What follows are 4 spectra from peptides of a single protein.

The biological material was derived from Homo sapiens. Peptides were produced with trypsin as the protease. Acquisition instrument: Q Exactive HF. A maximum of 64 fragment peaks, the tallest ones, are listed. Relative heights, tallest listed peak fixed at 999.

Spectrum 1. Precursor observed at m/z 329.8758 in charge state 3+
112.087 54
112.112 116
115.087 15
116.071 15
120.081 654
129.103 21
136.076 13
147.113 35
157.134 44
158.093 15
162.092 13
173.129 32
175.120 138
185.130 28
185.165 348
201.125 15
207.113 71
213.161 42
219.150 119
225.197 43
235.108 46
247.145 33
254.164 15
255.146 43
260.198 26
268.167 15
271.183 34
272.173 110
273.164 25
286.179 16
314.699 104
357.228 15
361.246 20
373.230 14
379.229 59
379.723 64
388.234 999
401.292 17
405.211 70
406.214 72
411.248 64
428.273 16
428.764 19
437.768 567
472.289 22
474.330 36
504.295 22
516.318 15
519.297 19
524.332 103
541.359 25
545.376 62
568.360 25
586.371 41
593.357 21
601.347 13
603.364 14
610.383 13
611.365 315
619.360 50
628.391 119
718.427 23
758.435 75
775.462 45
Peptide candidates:
1) LVFSIRPR | 0.99
Peak identities: immonium R-NH3 at 112.09; immonium F at 120.08; y1-NH3 at 158.09; int. SI-CO at 173.13; y1 at 175.12; a2 at 185.17; int. SI at 201.13; int. FS-CO at 207.11; b2 at 213.16; int. VF-CO at 219.15; int. FS at 235.11; int. VF at 247.15; y2-H2O at 254.16; y2-NH3 at 255.15; y4^2+ at 271.18; y2 at 272.17; y5^2+ at 314.70; int. SIR at 357.23; y6-H2O^2+ at 379.23; y6-NH3^2+ at 379.72; y6^2+ at 388.23; y3-NH3 at 411.25; y3 at 428.27; y7-H2O^2+ at 428.76; y7^2+ at 437.77; int. FSIR at 504.30; y4-NH3 at 524.33; y4 at 541.36; y5-H2O at 610.38; y5-NH3 at 611.37; y5 at 628.39; y6-NH3 at 758.44; y6 at 775.46

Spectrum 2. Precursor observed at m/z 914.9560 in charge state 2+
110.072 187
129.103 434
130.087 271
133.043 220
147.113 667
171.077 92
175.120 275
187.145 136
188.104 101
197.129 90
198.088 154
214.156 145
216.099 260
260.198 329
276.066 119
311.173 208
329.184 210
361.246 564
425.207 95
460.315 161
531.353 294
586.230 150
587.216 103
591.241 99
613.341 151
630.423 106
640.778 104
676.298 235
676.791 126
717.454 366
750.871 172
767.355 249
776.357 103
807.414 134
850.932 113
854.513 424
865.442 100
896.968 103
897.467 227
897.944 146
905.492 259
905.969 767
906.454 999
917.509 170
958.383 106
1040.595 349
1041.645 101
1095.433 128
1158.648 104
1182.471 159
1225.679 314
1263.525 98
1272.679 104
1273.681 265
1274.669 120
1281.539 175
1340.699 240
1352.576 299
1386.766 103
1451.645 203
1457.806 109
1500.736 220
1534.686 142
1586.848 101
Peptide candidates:
1) QSLC[Carbamidomethyl]DGQWHSVAVTIK | 0.99
Peak identities: immonium H at 110.07; y1-H2O at 129.10; y1-NH3 at 130.09; immonium C(cam) at 133.04; y1 at 147.11; a2 at 188.10; b2-H2O at 198.09; b2 at 216.10; y2 at 260.20; int. C[Carbamidomethyl]D at 276.07; b3-H2O at 311.17; b3 at 329.18; y3 at 361.25; y4 at 460.32; y5 at 531.35; b5-H2O at 586.23; b5-NH3 at 587.22; b10-H2O^2+ at 591.24; y11^2+ at 613.34; y6 at 630.42; b11-H2O^2+ at 640.78; b12-H2O^2+ at 676.30; b12-NH3^2+ at 676.79; y7 at 717.45; y13^2+ at 750.87; b14-H2O^2+ at 776.36; y14^2+ at 807.41; y15^2+ at 850.93; y8 at 854.51; p-NH3^2+ at 906.45; b8-NH3 at 958.38; y9 at 1040.60; b9-NH3 at 1095.43; b10-NH3 at 1182.47; y11 at 1225.68; b11-NH3 at 1281.54; y12 at 1340.70; b12-NH3 at 1352.58; b13-NH3 at 1451.65; y13 at 1500.74

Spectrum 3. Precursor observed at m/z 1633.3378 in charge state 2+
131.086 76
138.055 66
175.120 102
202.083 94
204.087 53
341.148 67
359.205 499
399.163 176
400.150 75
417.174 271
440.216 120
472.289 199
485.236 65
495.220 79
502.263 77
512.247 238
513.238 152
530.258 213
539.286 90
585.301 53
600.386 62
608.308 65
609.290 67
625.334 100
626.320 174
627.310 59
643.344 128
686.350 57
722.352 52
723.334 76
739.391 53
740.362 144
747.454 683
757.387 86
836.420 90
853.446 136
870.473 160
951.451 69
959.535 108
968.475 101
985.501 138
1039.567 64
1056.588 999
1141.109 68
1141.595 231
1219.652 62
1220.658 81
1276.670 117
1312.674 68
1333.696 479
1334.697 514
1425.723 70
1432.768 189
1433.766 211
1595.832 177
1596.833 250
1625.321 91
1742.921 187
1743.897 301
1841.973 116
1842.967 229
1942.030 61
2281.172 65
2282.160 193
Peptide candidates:
1) NSNTLLNLDPENVVFYVGGYPPDFKLPSR | 0.99
Peak identities: y1 at 175.12; b2 at 202.08; int. PEN at 341.15; y3 at 359.21; b4-H2O at 399.16; b4-NH3 at 400.15; b4 at 417.17; int. NLDP at 440.22; y4 at 472.29; a5 at 502.26; b5-H2O at 512.25; b5 at 530.26; int. PENVV at 539.29; int. PPDFK at 585.30; y5 at 600.39; b6-H2O at 625.33; b6-NH3 at 626.32; b6 at 643.34; int. PENVVF at 686.35; b7-NH3 at 740.36; y6 at 747.45; b7 at 757.39; b8-NH3 at 853.45; b8 at 870.47; y8 at 959.54; b9-NH3 at 968.48; b9 at 985.50; y9-NH3 at 1039.57; y9 at 1056.59; y10 at 1219.65; y10 iso1 at 1220.66; y11 at 1276.67; y12 at 1333.70; y12 iso1 at 1334.70; y13 at 1432.77; y13 iso1 at 1433.77; y14 at 1595.83; y14 iso1 at 1596.83; y16 at 1841.97; y16 iso1 at 1842.97; y20 at 2281.17

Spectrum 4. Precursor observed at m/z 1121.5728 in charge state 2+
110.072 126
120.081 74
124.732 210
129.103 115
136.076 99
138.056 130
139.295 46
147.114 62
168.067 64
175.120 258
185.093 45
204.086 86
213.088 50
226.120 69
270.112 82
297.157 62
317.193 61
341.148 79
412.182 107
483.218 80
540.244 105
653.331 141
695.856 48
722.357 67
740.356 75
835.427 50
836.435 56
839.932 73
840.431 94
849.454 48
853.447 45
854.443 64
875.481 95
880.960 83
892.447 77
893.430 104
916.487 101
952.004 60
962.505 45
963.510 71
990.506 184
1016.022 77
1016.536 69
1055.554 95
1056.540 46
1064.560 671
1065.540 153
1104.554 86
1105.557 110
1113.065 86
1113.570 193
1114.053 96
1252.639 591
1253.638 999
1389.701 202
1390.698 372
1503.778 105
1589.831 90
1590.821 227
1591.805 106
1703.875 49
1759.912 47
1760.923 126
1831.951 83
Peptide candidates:
1) DPGAAAGLSLHPTYFNLAEAAR | 0.98
Peak identities: immonium H at 110.07; immonium F at 120.08; immonium Y at 136.08; y1 at 175.12; a2 at 185.09; b2 at 213.09; int. PGA at 226.12; b3 at 270.11; int. PGAA at 297.16; y3 at 317.19; b4 at 341.15; b5 at 412.18; b6 at 483.22; b7 at 540.24; b8 at 653.33; b9-H2O at 722.36; b9 at 740.36; b10-H2O at 835.43; b10 at 853.45; b17-H2O^2+ at 854.44; a11 at 962.51; b11 at 990.51; y21-NH3^2+ at 1055.55; p-NH3^2+ at 1113.07; p-NH3^2+ iso1 at 1113.57; y11 at 1252.64; y12 at 1389.70; y14 at 1589.83; y16 at 1759.91

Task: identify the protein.
Laminin subunit alpha-3 (LAMA3, Q16787).